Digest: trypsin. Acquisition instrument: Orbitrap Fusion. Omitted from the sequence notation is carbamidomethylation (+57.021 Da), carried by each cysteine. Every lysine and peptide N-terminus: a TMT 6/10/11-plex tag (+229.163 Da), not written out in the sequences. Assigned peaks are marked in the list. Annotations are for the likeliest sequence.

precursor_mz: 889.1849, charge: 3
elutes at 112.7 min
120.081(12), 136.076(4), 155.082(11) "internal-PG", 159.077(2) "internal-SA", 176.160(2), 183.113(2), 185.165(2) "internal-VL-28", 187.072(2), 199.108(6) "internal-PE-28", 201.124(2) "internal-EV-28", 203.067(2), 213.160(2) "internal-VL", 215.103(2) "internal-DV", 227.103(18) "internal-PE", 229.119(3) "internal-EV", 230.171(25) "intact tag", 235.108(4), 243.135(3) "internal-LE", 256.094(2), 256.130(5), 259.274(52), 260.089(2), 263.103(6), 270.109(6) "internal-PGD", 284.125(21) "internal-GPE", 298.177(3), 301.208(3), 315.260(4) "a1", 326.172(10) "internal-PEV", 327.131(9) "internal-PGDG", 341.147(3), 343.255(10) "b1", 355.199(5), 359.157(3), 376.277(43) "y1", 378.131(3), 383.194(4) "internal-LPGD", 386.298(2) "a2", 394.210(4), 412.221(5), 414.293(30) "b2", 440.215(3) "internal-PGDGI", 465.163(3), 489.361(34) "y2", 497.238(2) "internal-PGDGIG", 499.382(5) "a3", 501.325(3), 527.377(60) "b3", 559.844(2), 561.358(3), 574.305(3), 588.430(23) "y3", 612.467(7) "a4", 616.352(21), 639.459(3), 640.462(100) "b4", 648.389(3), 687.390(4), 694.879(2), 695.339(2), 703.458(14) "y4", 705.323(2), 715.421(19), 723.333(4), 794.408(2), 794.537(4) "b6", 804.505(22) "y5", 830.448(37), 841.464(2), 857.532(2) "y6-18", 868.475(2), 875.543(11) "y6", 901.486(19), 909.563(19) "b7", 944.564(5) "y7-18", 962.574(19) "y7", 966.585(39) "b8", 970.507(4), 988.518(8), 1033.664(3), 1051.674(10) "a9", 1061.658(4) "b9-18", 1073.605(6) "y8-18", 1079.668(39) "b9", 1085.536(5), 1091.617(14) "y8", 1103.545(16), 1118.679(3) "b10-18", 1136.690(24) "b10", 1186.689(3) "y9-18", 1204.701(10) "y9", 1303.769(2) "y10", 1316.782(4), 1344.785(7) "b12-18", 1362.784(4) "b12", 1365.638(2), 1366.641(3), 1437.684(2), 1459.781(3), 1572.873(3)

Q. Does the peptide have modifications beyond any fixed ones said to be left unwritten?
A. Modifications to report: none.

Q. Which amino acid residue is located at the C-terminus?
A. Lysine (K)

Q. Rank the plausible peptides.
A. IALLPGDGIGPEVLESATDVLK
Estimated probability: 99%

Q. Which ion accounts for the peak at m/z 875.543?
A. The peak at m/z 875.543 belongs to y6, i.e. the last 6 residues (ATDVLK), charge 1+.

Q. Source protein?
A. 3-isopropylmalate dehydrogenase (leuB, P05645), residues 5 to 26.

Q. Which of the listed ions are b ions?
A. b1, b2, b3, b4, b6, b7, b8, b9, b10 and b12.